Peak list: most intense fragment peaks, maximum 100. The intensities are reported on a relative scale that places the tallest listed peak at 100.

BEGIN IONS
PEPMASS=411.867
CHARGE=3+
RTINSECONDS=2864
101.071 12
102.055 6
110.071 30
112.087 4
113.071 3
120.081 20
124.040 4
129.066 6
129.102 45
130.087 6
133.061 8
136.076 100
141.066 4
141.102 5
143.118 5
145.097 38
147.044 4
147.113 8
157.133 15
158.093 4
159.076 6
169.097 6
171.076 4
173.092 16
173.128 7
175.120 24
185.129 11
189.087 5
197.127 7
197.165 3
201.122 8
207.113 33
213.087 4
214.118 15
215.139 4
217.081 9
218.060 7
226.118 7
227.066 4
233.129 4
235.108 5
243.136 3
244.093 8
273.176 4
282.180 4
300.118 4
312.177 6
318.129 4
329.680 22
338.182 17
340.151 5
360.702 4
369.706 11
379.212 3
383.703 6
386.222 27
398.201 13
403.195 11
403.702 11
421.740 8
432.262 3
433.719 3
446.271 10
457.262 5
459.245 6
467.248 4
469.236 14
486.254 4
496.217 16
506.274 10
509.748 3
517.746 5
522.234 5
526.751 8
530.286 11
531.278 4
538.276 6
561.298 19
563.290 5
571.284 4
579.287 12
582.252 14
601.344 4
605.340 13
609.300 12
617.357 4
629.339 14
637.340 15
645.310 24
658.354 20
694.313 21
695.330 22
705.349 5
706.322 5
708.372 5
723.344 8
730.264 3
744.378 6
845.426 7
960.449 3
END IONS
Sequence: TATDTVDAFHR (prob. 99%)
Elemental formula: C52H80N16O19
Calculated mass: 1232.5786 Da
Intensity explained: 19%
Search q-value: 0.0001
Marked peaks: 110.071 is imm(H), 112.087 is imm(R-NH3), 120.081 is imm(F), 145.097 is a2, 158.093 is y1-NH3, 173.092 is b2, 175.120 is y1, 312.177 is y2, 459.245 is y3, 530.286 is y4, 645.310 is y5, 744.378 is y6, 845.426 is y7, 960.449 is y8

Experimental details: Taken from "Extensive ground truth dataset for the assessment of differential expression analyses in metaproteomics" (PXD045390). The proteins were cleaved with trypsin. Spectra were recorded on Orbitrap Exploris 480 using HCD fragmentation.